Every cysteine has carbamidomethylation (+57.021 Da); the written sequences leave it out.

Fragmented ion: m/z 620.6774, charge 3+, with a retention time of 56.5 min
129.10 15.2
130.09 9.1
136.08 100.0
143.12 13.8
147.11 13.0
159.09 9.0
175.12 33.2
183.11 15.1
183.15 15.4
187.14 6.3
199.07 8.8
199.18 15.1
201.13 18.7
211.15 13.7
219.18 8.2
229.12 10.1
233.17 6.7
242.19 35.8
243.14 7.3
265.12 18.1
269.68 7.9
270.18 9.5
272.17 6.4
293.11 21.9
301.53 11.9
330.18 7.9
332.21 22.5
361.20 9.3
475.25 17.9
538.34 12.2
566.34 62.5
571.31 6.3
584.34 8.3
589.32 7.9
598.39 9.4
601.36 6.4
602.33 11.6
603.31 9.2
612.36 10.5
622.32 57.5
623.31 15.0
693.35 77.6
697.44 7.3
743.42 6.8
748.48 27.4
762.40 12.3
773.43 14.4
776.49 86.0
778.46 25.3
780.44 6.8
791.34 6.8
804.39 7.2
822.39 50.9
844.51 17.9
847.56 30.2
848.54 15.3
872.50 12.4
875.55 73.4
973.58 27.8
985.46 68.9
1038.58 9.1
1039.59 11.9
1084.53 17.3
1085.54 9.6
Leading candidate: RPK[Formyl]GVPLVYEAFNWR
P(correct): 0.60
Runners-up: [Formyl]-RPKGVPLVYEAFNWR (prob. 0.25)
Positional isomers that this scan does not fully resolve.
Taxon: Homo sapiens
Peak labels (best match):
175.12  y1 +R
361.20  y2 +W
475.25  y3 +N
622.32  y4 +F
693.35  y5 +A
822.39  y6 +E
985.46  y7 +Y
1084.53  y8 +V
566.34  b5
332.21  b6²⁺ +P
776.49  b7 +L
875.55  b8 +V
584.34  b10²⁺ +YE
804.39  y6-H2O
748.48  a7
847.56  a8
183.15  PL-CO internal
211.15  PL internal
265.12  YE-CO internal
293.11  YE internal
602.33  PLVYE internal
136.08  Y immonium
159.09  W immonium

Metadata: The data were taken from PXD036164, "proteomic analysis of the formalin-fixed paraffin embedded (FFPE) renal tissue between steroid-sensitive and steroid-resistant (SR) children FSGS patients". Sample from Homo sapiens. Recorded for this sample: material: kidney biopsy, formalin-fixed paraffin-embedded; clinical group: focal segmental glomerulosclerosis (children). Digestion: trypsin. Instrument and fragmentation method: Q Exactive HF, HCD.